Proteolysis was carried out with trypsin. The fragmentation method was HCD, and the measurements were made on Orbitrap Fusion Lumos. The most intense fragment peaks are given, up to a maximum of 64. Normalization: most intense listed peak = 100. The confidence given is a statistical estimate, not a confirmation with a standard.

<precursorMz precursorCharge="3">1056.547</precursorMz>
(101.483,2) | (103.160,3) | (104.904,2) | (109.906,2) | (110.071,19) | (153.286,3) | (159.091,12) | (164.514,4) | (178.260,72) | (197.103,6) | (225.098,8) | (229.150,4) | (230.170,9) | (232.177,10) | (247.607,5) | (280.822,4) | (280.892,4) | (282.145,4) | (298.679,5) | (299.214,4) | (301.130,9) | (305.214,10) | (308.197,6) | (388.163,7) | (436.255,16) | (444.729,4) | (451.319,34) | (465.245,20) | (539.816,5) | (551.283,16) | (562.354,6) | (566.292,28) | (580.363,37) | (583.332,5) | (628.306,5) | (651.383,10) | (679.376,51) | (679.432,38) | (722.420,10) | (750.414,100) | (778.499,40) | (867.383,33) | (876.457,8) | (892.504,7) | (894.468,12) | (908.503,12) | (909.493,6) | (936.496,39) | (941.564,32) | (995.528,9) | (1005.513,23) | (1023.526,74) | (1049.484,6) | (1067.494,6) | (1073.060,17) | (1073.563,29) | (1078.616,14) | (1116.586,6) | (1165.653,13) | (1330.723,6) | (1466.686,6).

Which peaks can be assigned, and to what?
750.41 → b4
1023.53 → b6
679.38 → b3
778.50 → y4
936.50 → b5
679.43 → y3
580.36 → y2
451.32 → y1
941.56 → y5
1073.56 → y17++ M+1
566.29 → b2
1005.51 → b6-H2O
465.25 → b1
110.07 → immonium H
1073.06 → y17++
436.26 → internal PPLQ
551.28 → internal PPLQD
1078.62 → y6
1165.65 → y7
908.50 → a5
159.09 → immonium W
651.38 → a3
305.21 → intact tag
722.42 → a4
301.13 → internal HY
995.53 → a6
225.10 → internal SH
388.16 → internal SHY
197.10 → internal SH-CO
308.20 → internal PPL
562.35 → y2-H2O
1330.72 → b9
1116.59 → y18++
539.82 → y6++
583.33 → y7++
282.15 → internal SPP

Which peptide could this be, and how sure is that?
(+304.21)-C(+57.02)TLAWSPPLQDGGSDISHYVVEK(+304.21)
Probability: 99%

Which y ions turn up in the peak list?
y1, y2, y3, y4, y5, y6, y7, y17 and y18.

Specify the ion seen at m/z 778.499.
Peak at m/z 778.499, assigned y4: the last 4 residues (VVEK), charge 1+.